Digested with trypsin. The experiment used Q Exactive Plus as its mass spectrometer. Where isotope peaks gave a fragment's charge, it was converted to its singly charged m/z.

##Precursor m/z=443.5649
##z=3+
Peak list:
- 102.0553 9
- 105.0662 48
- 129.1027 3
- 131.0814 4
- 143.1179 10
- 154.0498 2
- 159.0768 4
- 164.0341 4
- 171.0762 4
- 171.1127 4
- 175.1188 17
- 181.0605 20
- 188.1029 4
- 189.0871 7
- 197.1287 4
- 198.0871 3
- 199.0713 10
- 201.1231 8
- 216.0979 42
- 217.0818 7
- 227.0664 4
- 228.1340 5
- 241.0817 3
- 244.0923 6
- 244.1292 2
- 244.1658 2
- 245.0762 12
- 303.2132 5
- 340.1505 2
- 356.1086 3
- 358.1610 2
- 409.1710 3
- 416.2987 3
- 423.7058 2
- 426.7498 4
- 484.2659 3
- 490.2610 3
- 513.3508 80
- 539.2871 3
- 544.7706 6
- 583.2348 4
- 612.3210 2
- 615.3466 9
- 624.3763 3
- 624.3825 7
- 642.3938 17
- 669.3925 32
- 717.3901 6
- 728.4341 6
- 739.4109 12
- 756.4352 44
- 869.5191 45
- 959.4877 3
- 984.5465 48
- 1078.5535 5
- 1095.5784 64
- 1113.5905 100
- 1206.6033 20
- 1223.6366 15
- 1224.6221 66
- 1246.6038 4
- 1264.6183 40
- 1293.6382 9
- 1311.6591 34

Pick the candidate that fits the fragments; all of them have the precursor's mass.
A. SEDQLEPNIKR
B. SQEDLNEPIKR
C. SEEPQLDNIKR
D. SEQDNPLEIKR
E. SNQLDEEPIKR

B.

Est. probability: 0.99
Fragment matches:
y1	175.1188
y2	303.2132
y3	416.2987
y4	513.3508
y5	642.3938
y6	756.4352
y7	869.5191
y8	984.5465
y9	1113.5905
b2	216.0979
y5-H2O	624.3825
y6-NH3	739.4109
y7-NH3(2+)	426.7498
y8-NH3(2+)	484.2659
y9-H2O	1095.5784
y10-H2O	1223.6366
y10-NH3	1224.6221
y10-H2O(2+)	612.3210
b2-H2O	198.0871
b2-NH3	199.0713
a2	188.1029
int. ED-CO	217.0818
int. ED-H2O	227.0664
int. LN	228.1340
int. NE	244.0923
int. ED	245.0762
int. EDL-H2O	340.1505
int. EDL	358.1610
immonium E	102.0553